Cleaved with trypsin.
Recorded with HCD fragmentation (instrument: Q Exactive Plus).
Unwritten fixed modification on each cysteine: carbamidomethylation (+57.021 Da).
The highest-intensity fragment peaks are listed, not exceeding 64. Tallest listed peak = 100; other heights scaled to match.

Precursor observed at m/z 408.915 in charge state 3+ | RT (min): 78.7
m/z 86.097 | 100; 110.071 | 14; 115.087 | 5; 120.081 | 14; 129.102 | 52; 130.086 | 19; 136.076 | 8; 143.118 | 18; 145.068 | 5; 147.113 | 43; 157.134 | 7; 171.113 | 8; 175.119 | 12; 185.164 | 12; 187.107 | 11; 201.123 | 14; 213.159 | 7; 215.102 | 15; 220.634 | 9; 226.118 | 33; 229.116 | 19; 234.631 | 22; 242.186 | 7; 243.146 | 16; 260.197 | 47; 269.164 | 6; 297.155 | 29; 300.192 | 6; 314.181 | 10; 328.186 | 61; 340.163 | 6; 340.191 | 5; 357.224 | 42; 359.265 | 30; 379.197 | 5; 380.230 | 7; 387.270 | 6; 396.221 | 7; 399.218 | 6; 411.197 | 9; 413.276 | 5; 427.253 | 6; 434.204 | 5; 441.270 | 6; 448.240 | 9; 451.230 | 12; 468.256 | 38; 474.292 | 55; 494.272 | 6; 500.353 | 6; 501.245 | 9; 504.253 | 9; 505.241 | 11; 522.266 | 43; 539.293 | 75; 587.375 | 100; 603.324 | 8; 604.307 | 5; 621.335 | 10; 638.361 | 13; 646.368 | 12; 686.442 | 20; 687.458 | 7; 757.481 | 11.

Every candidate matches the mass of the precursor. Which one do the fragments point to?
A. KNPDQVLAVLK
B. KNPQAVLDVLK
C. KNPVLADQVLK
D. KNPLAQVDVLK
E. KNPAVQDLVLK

B fits best.

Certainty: 0.99
What each peak is:
- imm L/I, 86.10
- y1-H2O+, 129.10
- y1-NH3+, 130.09
- int(AV-CO), 143.12
- y1+, 147.11
- int(AV), 171.11
- int(VL-CO), 185.16
- int(DV-CO), 187.11
- int(LD-CO), 201.12
- int(VL), 213.16
- int(DV), 215.10
- b2-NH3+, 226.12
- int(LD), 229.12
- b4++, 234.63
- y2-H2O+, 242.19
- b2+, 243.15
- y2+, 260.20
- int(PQA), 297.16
- int(VLD), 328.19
- int(NPQ), 340.16
- y3+, 359.27
- int(PQAV), 396.22
- int(NPQA), 411.20
- int(VLDV), 427.25
- int(LDVL), 441.27
- b4-NH3+, 451.23
- b4+, 468.26
- y4+, 474.29
- b5-NH3+, 522.27
- b5+, 539.29
- y5+, 587.38
- b6-NH3+, 621.34
- b6+, 638.36
- y6+, 686.44
- y7+, 757.48